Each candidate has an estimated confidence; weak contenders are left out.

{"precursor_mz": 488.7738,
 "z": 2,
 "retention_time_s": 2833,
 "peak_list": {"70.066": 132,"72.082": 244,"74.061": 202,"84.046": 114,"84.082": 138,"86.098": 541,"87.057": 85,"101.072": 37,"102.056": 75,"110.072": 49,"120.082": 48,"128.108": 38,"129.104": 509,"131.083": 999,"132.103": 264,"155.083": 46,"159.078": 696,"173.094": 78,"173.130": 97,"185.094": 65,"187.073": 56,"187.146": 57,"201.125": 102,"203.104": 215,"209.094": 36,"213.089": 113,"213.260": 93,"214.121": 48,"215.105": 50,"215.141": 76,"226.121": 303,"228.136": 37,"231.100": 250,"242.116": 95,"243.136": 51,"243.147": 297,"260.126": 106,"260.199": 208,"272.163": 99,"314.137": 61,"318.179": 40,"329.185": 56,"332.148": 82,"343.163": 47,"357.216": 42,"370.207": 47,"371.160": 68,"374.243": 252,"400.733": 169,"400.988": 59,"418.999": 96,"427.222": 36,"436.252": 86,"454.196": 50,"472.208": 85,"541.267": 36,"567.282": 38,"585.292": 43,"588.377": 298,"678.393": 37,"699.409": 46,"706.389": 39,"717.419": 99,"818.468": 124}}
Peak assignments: 74.061: immonium T, 84.046: immonium E-H2O, 84.082: immonium K-NH3, 86.098: immonium L/I, 87.057: immonium N, 102.056: immonium E, 131.083: a2, 132.103: y1, 155.083: internal AT-H2O, 159.078: b2, 173.094: internal AT, 187.146: internal TI-CO, 203.104: internal TE-CO, 213.089: internal TE-H2O, 215.141: internal TI, 228.136: internal IN, 231.100: internal TE, 242.116: b3-H2O, 243.147: internal NK, 260.126: b3, 260.199: y2, 314.137: internal TET-H2O, 329.185: internal TIN, 332.148: internal TET, 357.216: y3-NH3, 371.160: b4-H2O, 374.243: y3, 400.733: y7-H2O++, 436.252: y8-H2O++, 472.208: b5-H2O, 585.292: b6-H2O, 588.377: y5, 699.409: y6-H2O, 717.419: y6, 818.468: y7
Peptide: SATETINKL
Conf.: 0.99
Other candidates: -
Modified residues: none
Formula: C41H73N11O16
Monoisotopic mass: 975.5237 Da
Matched intensity: 71%
Cleavages seen: 6 of 8
Species: Homo sapiens

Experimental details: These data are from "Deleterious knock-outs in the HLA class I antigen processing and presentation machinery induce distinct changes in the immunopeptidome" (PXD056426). The sample was sourced from Homo sapiens. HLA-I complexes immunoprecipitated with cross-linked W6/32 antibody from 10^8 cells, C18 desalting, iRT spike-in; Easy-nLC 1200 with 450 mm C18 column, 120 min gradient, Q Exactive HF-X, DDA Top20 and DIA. The sample: strain: HAP1; material: cultured cells; extract: HLA class I immunopeptides (W6/32 immunoprecipitation). No protease digestion was performed before the peptides were measured. Peptide fragmentation: HCD.